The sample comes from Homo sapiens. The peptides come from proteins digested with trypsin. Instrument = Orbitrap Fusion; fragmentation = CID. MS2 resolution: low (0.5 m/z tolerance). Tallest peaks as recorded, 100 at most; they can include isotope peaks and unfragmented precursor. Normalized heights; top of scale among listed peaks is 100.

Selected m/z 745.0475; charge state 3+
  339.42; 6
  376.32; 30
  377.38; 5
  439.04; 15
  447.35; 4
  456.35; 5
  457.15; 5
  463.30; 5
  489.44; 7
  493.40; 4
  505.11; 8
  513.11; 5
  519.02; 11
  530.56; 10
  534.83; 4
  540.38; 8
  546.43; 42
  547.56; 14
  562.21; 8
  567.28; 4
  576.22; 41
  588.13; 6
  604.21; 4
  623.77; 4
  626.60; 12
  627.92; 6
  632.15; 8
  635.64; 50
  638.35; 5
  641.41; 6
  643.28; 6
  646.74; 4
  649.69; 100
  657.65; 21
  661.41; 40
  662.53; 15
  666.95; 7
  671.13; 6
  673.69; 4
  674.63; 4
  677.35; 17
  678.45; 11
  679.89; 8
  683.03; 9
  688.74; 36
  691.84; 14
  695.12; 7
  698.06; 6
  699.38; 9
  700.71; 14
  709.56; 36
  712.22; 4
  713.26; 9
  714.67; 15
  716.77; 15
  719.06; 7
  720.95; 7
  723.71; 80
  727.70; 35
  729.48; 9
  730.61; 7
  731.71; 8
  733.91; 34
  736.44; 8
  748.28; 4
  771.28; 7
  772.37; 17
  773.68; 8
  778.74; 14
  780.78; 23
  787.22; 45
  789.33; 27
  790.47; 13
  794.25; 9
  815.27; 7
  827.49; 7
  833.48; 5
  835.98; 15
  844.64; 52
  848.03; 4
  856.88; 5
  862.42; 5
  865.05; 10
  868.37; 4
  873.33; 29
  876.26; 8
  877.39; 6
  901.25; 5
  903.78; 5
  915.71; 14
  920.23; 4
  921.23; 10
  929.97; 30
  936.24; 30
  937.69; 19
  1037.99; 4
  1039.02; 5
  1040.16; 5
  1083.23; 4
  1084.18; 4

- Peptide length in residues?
  Length: 14 residues.

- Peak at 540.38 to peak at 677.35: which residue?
  The gap is 136.97, which matches histidine (H), residue mass 137.06.

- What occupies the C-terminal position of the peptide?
  K, that is, lysine.

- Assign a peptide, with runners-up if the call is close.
  [TMT6plex]-YFHAQC[Carbamidomethyl]NFFQDGLK[TMT6plex] (99%)

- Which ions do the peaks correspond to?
  y1 = 376.32, y1 isotope = 377.38, b5^2 = 439.04, y2 = 489.44, b6^2 = 519.02, b2 = 540.38, y3 = 546.43, y3 isotope = 547.56, b7^2 = 576.22, b8^2 = 649.69, y4 = 661.41, y4 isotope = 662.53, b3 = 677.35, b4 = 748.28, y5-NH3 = 772.37, b10^2 = 787.22, y5 = 789.33, y5 isotope = 790.47, b11^2 = 844.64, b12^2 = 873.33, y13^2 = 921.23, y6 = 936.24

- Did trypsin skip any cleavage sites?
  Count: 0.